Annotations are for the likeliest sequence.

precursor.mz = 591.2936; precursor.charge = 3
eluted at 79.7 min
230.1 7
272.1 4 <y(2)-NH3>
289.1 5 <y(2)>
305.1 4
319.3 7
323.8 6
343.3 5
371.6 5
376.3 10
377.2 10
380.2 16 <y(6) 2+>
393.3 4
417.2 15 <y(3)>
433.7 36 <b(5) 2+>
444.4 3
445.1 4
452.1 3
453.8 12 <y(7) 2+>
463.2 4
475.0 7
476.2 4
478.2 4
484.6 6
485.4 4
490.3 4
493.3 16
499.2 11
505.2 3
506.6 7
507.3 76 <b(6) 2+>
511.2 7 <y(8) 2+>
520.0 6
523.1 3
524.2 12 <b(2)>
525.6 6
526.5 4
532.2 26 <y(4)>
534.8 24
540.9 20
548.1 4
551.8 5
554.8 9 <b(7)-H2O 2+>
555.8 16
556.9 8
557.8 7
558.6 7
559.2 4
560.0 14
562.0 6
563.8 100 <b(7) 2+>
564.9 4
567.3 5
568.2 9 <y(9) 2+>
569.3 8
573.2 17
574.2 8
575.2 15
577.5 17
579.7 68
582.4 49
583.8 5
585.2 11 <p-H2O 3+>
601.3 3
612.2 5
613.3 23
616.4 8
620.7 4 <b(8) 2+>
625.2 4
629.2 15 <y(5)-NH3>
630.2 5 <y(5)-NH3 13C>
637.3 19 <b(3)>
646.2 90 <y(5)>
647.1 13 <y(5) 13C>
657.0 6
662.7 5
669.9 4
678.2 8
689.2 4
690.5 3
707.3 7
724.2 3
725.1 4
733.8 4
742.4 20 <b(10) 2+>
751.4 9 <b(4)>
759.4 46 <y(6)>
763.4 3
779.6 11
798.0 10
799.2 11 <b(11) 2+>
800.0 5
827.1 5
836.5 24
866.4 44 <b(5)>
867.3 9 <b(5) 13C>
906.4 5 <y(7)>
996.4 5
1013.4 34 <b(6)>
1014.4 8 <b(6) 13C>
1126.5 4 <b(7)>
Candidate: (tmt)-M(ox)FLNDFLNDQNR (firm, 99%)
Modified residues: a TMT 6/10/11-plex tag on the N-terminus and oxidation on M1
Source protein: Hydroxymethylglutaryl-CoA synthase, cytoplasmic (Hmgcs1, Q8JZK9)
Position in protein: 278-289
Species: Mus musculus
Measured neutral mass: 1770.859 Da
Residues whose order the peaks leave open: M1-F2

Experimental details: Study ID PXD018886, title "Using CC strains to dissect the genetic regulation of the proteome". The sample was prepared from Mus musculus. The proteins were cleaved with trypsin. Acquisition details: instrument Orbitrap Fusion Lumos, fragmentation CID. The fragment scans are low resolution (about ±0.5 m/z).